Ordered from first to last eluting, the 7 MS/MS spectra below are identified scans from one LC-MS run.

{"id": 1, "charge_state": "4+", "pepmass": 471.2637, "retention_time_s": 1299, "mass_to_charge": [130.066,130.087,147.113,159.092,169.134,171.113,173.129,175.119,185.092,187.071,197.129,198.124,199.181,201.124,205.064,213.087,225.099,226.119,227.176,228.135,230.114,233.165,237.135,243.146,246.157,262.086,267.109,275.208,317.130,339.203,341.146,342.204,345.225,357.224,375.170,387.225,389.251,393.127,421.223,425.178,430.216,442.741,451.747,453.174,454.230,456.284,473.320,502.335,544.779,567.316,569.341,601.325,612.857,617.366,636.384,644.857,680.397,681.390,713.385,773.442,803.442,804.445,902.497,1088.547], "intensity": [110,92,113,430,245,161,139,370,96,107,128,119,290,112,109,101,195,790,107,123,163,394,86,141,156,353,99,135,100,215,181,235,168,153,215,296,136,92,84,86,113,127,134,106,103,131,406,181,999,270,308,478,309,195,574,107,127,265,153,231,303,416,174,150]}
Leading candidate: ILDPQIIGEEHYKVAR isolated at M+1 [0.99]
Chemical formula: C85H137N23O25
Assigned peaks:
544.779  y9^2+
226.119  int(PQ)
636.384  y5
601.325  y10^2+
473.320  y4
175.119  y1
387.225  y6^2+
199.181  a2
567.316  b5
342.204  b3
773.442  y6
339.203  int(PQI)
341.146  int(DPQ)
345.225  y3
171.113  int(IG)
246.157  y2
713.385  y12-NH3^2+
1088.547  y9
451.747  y7^2+
442.741  y7-H2O^2+
680.397  b6
198.124  int(PQ-CO)
187.071  int(GE)
227.176  b2
453.174  int(GEEH)
454.230  int(LDPQ)
213.087  int(DP)
267.109  int(EH)
185.092  int(DP-CO)

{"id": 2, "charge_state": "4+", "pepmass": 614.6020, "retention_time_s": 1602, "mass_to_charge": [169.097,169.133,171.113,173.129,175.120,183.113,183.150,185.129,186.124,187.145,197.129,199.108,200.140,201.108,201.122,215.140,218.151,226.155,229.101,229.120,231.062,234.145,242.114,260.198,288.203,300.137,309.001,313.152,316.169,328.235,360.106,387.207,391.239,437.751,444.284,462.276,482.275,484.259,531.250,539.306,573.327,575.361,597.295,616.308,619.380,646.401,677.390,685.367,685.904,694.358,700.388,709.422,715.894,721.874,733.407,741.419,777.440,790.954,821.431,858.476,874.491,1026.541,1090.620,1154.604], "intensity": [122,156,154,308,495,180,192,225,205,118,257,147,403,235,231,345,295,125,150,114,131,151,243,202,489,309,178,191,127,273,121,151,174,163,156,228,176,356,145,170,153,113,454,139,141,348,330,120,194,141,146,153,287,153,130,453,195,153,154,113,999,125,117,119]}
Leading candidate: KAKPVIDM[+15.9949]IRGQQVPMALAMLK isolated at M+1 [0.99]
Chemical formula: C108H192N30O28S3
Assigned peaks:
874.491  y8
741.419  b13^2+
200.140  b2
484.259  int(PMALA)
646.401  y6
677.390  b12^2+
300.137  int(PMA)
328.235  b3
462.276  y4
260.198  y2
777.440  y7
183.113  b2-NH3
391.239  y3
437.751  y8^2+
790.954  b14^2+
387.207  int(MALA)
316.169  int(MAL)
575.361  y5

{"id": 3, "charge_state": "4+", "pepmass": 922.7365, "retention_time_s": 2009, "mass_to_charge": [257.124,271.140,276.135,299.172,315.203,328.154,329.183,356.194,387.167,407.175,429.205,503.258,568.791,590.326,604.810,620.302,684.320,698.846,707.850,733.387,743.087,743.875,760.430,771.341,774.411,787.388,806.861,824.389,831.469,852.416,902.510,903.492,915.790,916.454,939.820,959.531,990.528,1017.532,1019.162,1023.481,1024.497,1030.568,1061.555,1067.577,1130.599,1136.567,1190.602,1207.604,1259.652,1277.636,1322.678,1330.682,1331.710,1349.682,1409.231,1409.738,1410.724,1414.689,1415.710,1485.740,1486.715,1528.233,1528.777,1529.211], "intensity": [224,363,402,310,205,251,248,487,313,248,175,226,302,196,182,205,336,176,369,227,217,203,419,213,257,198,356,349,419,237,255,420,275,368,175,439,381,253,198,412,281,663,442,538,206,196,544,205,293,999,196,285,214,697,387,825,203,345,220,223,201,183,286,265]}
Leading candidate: AQATGIQVTPETLQDPAKFEQFQKAQAGLSSALGR isolated at M+1 [0.85]
Chemical formula: C161H260N46O53
Assigned peaks:
1409.738  y26^2+ 13C
1030.568  y11
1067.577  y20^2+
959.531  y10
831.469  y9
760.430  y8
1409.231  y26^2+
271.140  b3
590.326  y6
939.820  y26^3+
429.205  b5

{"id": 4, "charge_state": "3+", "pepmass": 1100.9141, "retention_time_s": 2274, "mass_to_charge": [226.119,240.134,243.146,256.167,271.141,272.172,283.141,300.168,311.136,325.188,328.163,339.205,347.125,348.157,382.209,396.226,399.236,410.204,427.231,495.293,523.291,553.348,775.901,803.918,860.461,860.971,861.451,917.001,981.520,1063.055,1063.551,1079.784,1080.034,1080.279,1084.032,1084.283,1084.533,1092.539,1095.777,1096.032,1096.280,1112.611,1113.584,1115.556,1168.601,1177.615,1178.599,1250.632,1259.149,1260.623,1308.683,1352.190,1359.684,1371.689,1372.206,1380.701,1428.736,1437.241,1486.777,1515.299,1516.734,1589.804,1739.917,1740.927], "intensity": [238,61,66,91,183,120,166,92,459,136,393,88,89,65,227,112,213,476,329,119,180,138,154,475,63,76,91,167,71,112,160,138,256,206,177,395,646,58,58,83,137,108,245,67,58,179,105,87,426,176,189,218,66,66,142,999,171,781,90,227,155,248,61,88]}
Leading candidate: GNVGVIGSVYQTYELIPHRLNQFAFASYR isolated at M+1 [0.98]
Chemical formula: C152H227N41O42
Assigned peaks:
1380.701  y23^2+
1437.241  y24^2+
410.204  b5-NH3
803.918  y13^2+
311.136  b4-NH3
1259.149  y20^2+
328.163  b4
427.231  b5
1589.804  y13-NH3
1113.584  y18^2+
1515.299  y26^2+
1352.190  y22^2+
399.236  a5
1308.683  y21^2+
271.141  b3
523.291  b6-NH3
1177.615  y19^2+
1428.736  y24-NH3^2+
917.001  y15^2+
1063.551  y17^2+ 13C
1063.055  y17^2+
300.168  a4
256.167  int(VGV)
1486.777  y25^2+
1250.632  y20-NH3^2+
981.520  y16^2+
243.146  a3
1371.689  y23-H2O^2+
860.461  y14^2+
1168.601  y19-H2O^2+

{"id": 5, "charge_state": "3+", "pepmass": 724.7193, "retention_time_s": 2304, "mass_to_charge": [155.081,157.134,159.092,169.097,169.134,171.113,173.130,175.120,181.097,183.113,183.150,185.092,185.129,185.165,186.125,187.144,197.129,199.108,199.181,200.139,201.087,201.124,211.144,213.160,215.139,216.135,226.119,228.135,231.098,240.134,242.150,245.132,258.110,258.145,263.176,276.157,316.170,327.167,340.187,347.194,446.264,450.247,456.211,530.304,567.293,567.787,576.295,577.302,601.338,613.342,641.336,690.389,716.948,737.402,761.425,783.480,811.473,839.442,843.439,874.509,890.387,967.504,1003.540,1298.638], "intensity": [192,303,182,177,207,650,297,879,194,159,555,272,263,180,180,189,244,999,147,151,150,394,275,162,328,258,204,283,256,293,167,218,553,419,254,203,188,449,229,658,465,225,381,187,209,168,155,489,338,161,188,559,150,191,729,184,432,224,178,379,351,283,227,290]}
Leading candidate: [+27.9949]-AVQEIRNQTTELALMVAEK [0.90]
Chemical formula: C92H158N26O32S
Precursor error: +4.8 ppm
Assigned peaks:
199.108  b2
761.425  y7
347.194  y3
171.113  a2
690.389  y6
577.302  y5
446.264  y4
327.167  b3
258.145  y2-H2O
456.211  b4
874.509  y8
1298.638  b11
967.504  b8
1003.540  y9
839.442  b7
276.157  y2
181.097  b2-H2O
316.170  int(ALM)
576.295  b10-H2O^2+

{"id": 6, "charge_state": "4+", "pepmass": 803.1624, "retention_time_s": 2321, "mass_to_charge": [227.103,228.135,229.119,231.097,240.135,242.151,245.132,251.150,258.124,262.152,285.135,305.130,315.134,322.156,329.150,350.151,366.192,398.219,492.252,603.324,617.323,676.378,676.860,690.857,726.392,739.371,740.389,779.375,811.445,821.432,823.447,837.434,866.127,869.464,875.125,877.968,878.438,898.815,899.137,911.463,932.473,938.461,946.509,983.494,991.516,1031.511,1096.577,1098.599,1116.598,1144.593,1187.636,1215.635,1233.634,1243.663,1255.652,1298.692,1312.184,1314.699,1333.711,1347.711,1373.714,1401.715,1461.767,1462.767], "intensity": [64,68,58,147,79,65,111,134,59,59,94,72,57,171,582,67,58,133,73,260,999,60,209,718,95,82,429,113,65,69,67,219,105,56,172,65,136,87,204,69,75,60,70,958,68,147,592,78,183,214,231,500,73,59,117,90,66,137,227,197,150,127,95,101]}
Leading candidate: LRNEAAGVGDIHFVPGNPRTFFGGLAWYF isolated at M+1 [0.90]
Chemical formula: C152H214N40O38
Assigned peaks:
617.323  b12^2+
983.494  b10
690.857  b13^2+
1096.577  b11
329.150  y2
1215.635  b12-H2O
740.389  b14^2+
837.434  b24^3+
1347.711  b26^2+
875.125  b25^3+
322.156  int(WY-CO)
251.150  int(IH)
398.219  int(IHF)
1255.652  b24^2+
1462.767  b14-H2O 13C
1461.767  b14-H2O
285.135  int(HF)
492.252  b10^2+
1233.634  b12
228.135  int(AGV)
350.151  int(WY)
1312.184  b25^2+
242.151  int(GLA)
811.445  b8
258.124  int(AW)
229.119  int(DI)
315.134  int(NEA)

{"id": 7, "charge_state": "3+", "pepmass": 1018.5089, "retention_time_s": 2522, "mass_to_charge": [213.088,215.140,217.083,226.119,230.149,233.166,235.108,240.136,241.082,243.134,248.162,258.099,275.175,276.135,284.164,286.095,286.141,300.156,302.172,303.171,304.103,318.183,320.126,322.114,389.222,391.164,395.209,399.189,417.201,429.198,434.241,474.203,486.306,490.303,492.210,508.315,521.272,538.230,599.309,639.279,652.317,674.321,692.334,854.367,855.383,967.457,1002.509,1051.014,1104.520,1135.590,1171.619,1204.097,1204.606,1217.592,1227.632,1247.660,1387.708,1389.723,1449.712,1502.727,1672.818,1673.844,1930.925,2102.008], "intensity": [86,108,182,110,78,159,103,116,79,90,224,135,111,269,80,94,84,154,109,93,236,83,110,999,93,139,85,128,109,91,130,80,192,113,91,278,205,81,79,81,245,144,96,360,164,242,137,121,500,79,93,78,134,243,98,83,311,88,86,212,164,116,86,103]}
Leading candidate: SLTDFGAFIGLEEGIDGLIHISDMSWTK isolated at M+1 [0.99]
Chemical formula: C138H210N32O44S
Assigned peaks:
1104.520  y9
854.367  y7
1387.708  y12
276.135  int(FGA)
652.317  y5
1217.592  y10
967.457  y8
248.162  y2
1502.727  y13
521.272  y4
1672.818  y15
300.156  int(GLE)
674.321  b7-H2O
391.164  int(DFGA)
434.241  y3
399.189  b4-H2O
1051.014  y19^2+
320.126  int(DFG)
417.201  b4
302.172  b3
692.334  b7
389.222  int(GAFI)
429.198  int(GLEE)
1930.925  y17
286.141  int(GID)
318.183  int(FIG)
284.164  b3-H2O
230.149  y2-H2O

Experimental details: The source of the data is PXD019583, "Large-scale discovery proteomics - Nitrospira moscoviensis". This sample is of Nitrospira moscoviensis origin. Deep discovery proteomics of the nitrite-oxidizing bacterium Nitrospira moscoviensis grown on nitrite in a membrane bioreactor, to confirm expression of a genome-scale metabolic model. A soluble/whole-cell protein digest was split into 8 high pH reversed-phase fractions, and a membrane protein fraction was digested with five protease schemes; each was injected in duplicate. Sample details: strain: M-1; genome: NZ_CP011801.1; material: cells; medium: NOB mineral salts medium with nitrite; setting: membrane bioreactor, steady state; extract: membrane protein fraction (DDM solubilised). Enzyme used for proteolysis: trypsin. MS instrument: Q Exactive.